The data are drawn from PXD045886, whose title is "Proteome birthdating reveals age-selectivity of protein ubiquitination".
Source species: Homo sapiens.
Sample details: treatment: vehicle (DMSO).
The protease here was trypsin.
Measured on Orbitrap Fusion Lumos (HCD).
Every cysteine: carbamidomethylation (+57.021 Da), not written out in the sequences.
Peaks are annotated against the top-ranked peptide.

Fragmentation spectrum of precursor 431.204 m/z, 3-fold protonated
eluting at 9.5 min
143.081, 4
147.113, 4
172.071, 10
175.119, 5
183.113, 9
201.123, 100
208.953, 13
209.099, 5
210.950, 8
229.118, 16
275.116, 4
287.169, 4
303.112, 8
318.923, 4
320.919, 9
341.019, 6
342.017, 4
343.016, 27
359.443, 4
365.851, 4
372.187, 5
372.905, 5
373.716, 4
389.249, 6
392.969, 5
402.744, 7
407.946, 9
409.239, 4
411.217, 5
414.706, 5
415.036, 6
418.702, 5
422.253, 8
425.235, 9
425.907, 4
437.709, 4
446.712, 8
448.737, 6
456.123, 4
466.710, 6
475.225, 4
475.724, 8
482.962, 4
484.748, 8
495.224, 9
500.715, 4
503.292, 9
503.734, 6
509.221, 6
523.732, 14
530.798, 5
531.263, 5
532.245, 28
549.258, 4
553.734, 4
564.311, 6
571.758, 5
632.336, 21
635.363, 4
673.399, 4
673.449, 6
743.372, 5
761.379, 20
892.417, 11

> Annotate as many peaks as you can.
[(201.123, "a2"), (532.245, "y8++"), (632.336, "y4"), (761.379, "y5"), (229.118, "b2"), (523.732, "y8-NH3++"), (892.417, "y6"), (172.071, "int GN"), (503.292, "y3"), (495.224, "y7-NH3++"), (303.112, "int GNM"), (446.712, "y6++"), (503.734, "y7++"), (389.249, "y2"), (372.187, "y5-H2O++"), (743.372, "y5-H2O"), (437.709, "y6-H2O++"), (147.113, "y1")]

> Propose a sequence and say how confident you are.
DLGNMEENK(gg)K
Confidence in the match: probable
Alternatives: DLGNMEENKK(gg), unlikely
Positional isomers that this scan does not fully resolve.

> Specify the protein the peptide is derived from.
CD166 antigen (ALCAM, Q13740), residues 564 to 573.

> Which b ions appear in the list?
b2.

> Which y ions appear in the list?
y1, y2, y3, y4, y5, y6, y7 and y8.

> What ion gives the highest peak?
The signal at m/z 201.123 is annotated a2: the first 2 residues (DL), charge 1+, minus CO.